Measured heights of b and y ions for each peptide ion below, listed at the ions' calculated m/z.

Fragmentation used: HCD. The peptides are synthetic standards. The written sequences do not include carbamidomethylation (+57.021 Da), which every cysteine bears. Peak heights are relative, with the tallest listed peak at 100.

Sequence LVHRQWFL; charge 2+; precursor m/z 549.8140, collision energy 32
132.102 8 y1
213.160 12 b2
279.170 21 y2
317.693 9 b5^2
350.219 10 b3
410.732 46 b6^2
443.738 85 y6^2
484.267 27 b7^2
493.272 24 y7^2
506.320 11 b4
634.378 20 b5
749.409 35 y5
820.458 35 b6
886.468 100 y6
967.526 11 b7
985.537 15 y7

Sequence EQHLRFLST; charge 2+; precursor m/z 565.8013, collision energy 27
120.066 18 y1
207.098 37 y2
258.108 12 b2
332.680 5 b5^2
395.167 27 b3
406.214 23 b6^2
437.251 100 y7^2
462.756 50 b7^2
467.250 3 y4
501.280 6 y8^2
506.272 60 b8^2
508.251 7 b4
623.351 43 y5
664.353 15 b5
736.435 61 y6
811.421 11 b6
873.494 81 y7
924.505 26 b7
1011.537 9 b8

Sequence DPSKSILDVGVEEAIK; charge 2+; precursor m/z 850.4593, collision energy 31
147.113 70 y1
213.087 33 b2
260.197 32 y2
300.119 37 b3
331.234 14 y3
428.214 24 b4
460.277 26 y4
506.769 8 b10^2
515.246 19 b5
589.319 27 y5
620.825 11 b12^2
628.330 18 b6
700.903 27 y13^2
741.414 26 b7
744.419 10 y14^2
745.409 42 y7
792.946 77 y15^2
844.477 57 y8
856.441 8 b8
955.509 12 b9
959.504 77 y9
1012.531 10 b10
1072.589 89 y10
1111.599 15 b11
1185.672 42 y11
1272.705 100 y12
1400.800 18 y13
1440.722 9 b14

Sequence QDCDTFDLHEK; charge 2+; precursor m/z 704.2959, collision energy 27
147.113 24 y1
244.093 40 b2
276.155 48 y2
404.123 12 b3
413.214 80 y3
445.224 6 y7^2
519.150 4 b4
526.298 76 y4
582.753 51 y9^2
631.243 15 b10^2
640.267 13 y10^2
641.325 77 y5
788.394 100 y6
889.441 98 y7
1004.468 75 y8
1132.436 7 b9
1164.499 72 y9
1261.479 4 b10
1279.526 30 y10

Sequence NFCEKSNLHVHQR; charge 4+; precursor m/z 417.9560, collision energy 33
175.119 43 y1
220.622 19 y3^2
270.156 17 y4^2
303.178 25 y2
338.686 39 y5^2
373.544 16 y9^3
395.228 22 y6^2
440.236 100 y3
452.249 21 y7^2
469.902 38 y11^3
495.765 53 y8^2
518.925 4 y12^3
539.305 79 y4
559.812 27 y9^2
624.334 12 y10^2
676.364 30 y5
704.349 5 y11^2
789.448 4 y6
903.491 6 y7

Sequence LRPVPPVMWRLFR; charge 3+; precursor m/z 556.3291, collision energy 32
175.119 16 y1
233.660 2 b4^2
270.192 23 b2
282.187 27 b5^2
330.713 9 b6^2
389.230 3 y5^2
435.271 5 y3
466.314 17 b4
552.810 2 y8^2
601.337 68 y9^2
616.858 5 b10^2
650.871 8 y10^2
673.400 3 b11^2
699.397 100 y11^2
746.934 7 b12^2
759.488 11 b7
890.528 4 b8
1201.666 2 y9

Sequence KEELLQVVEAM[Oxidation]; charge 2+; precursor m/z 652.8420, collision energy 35
166.053 100 y1
237.090 71 y2
258.145 5 b2
366.133 7 y3
371.211 6 b6^2
387.187 5 b3
420.745 3 b7^2
465.201 7 y4
500.271 10 b4
564.270 2 y5
613.356 14 b5
741.414 21 b6
840.483 27 b7
939.551 12 b8
1068.594 6 b9
1139.631 2 b10